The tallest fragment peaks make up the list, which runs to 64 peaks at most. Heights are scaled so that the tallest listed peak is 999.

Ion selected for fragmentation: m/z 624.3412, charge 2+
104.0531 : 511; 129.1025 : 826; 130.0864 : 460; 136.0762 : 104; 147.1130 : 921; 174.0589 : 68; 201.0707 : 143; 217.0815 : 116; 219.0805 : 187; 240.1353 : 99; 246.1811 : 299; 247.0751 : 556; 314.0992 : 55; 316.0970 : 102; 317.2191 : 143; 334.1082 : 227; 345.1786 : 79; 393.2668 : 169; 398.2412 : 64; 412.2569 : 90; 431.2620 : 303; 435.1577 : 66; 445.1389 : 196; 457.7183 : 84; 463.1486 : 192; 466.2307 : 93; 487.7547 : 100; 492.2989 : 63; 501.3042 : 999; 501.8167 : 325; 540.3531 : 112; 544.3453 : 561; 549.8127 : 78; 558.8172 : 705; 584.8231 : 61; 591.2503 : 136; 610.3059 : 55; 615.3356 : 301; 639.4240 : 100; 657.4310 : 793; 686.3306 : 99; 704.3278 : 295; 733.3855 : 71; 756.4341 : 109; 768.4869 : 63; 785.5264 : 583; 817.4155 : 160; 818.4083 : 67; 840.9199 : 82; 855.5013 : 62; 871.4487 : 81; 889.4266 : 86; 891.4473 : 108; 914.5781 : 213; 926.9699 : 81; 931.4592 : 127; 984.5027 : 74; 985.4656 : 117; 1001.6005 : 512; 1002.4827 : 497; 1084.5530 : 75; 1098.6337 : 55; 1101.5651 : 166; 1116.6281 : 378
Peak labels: 147.1130 -> y(1) | 246.1811 -> y(2) | 317.2191 -> y(3) | 431.2620 -> y(4) | 544.3453 -> y(5) | 657.4310 -> y(6) | 785.5264 -> y(7) | 393.2668 -> y(7)++ | 914.5781 -> y(8) | 1001.6005 -> y(9) | 501.3042 -> y(9)++ | 1116.6281 -> y(10) | 558.8172 -> y(10)++ | 247.0751 -> b(2) | 334.1082 -> b(3) | 463.1486 -> b(4) | 591.2503 -> b(5) | 704.3278 -> b(6) | 817.4155 -> b(7) | 931.4592 -> b(8) | 466.2307 -> b(8)++ | 1002.4827 -> b(9) | 1101.5651 -> b(10) | 129.1025 -> y(1)-H2O | 130.0864 -> y(1)-NH3 | 492.2989 -> y(9)-H2O++ | 549.8127 -> y(10)-H2O++ | 316.0970 -> b(3)-H2O | 445.1389 -> b(4)-H2O | 457.7183 -> b(8)-NH3++ | 985.4656 -> b(9)-NH3 | 219.0805 -> a(2) | 435.1577 -> a(4) | 615.3356 -> precursor-H2O++ | 217.0815 -> SE internal | 345.1786 -> SEK internal | 398.2412 -> LNAV internal | 412.2569 -> ILNA internal | 104.0531 -> imm. M
Possible sequences:
- MDSEKILNAVK, probability 99%
Formula: C53H94N14O18S
Monoisotopic mass: 1246.6591 Da
Mass error: +7.0 ppm
Bond coverage: 10 of 10
Precursor neutral mass: 1246.668 Da
Order not fixed by the main ion series: none

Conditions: Species in the dataset: Nitratidesulfovibrio vulgaris str. Hildenborough and Methanococcus maripaludis S2. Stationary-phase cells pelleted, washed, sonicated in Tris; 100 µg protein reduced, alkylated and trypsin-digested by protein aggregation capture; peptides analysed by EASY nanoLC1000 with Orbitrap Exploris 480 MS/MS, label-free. The sample: treatment: monoculture; material: whole cells; medium: CCMA medium, anaerobic, 37 °C; time: stationary phase. Protein digestion was performed with trypsin. Data were collected with HCD fragmentation on Orbitrap Exploris 480.